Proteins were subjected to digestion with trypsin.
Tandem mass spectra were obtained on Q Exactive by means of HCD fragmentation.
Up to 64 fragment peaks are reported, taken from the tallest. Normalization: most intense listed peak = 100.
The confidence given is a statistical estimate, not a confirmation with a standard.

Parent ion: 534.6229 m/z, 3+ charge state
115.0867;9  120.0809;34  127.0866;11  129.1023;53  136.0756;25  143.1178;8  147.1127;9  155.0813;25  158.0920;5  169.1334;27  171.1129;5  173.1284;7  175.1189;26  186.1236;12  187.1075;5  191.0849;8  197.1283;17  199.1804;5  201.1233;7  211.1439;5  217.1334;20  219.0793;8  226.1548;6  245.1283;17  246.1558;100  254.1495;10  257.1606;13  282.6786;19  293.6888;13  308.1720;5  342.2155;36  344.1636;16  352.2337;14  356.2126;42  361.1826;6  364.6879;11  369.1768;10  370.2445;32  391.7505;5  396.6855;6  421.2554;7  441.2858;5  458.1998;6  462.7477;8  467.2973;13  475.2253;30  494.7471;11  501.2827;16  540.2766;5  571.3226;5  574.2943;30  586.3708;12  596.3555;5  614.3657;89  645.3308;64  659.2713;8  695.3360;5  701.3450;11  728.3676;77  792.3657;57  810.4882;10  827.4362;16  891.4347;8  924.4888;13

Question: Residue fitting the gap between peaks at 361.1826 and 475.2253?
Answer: Between the peaks lies a gap of 114.0427, matching asparagine (N), for which the residue mass is 114.0429.

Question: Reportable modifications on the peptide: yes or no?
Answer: Yes. Present: oxidation on M9.

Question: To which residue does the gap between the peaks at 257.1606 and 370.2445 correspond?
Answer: The gap equals 113.0839 and corresponds to leucine or isoleucine (L/I), which has a residue mass of 113.0841.

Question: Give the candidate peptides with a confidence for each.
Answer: AGKLPFPVM[Oxidation]AVNDAR (almost certain, 99%)

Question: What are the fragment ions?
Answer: 175.1189 is y1, 246.1558 is y2, 361.1826 is y3, 475.2253 is y4, 574.2943 is y5, 645.3308 is y6, 792.3657 is y7, 396.6855 is y7 2+, 891.4347 is y8, 494.7471 is y9 2+, 257.1606 is b3, 370.2445 is b4, 467.2973 is b5, 614.3657 is b6, 356.2126 is b7 2+, 810.4882 is b8, 158.0920 is y1-NH3, 458.1998 is y4-NH3, 728.3676 is y7-CH4SO, 364.6879 is y7-CH4SO 2+, 827.4362 is y8-CH4SO, 924.4888 is y9-CH4SO, 462.7477 is y9-CH4SO 2+, 120.0809 is b3-H2O 2+, 352.2337 is b4-H2O, 596.3555 is b6-H2O, 586.3708 is a6, 143.1178 is int. AV-CO, 169.1334 is int. PV-CO, 171.1129 is int. AV, 186.1236 is int. GK, 191.0849 is int. M[Oxidation]A-CO, 197.1283 is int. PV, 211.1439 is int. LP, 217.1334 is int. PF-CO, 219.0793 is int. M[Oxidation]A, 245.1283 is int. PF, 344.1636 is int. PVM[Oxidation]

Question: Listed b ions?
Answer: b3, b4, b5, b6, b7 and b8.

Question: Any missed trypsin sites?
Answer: 1, namely after K3.

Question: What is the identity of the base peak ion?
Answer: The ion at m/z 246.1558 is y2, corresponding to the last 2 residues (AR), charge 1+.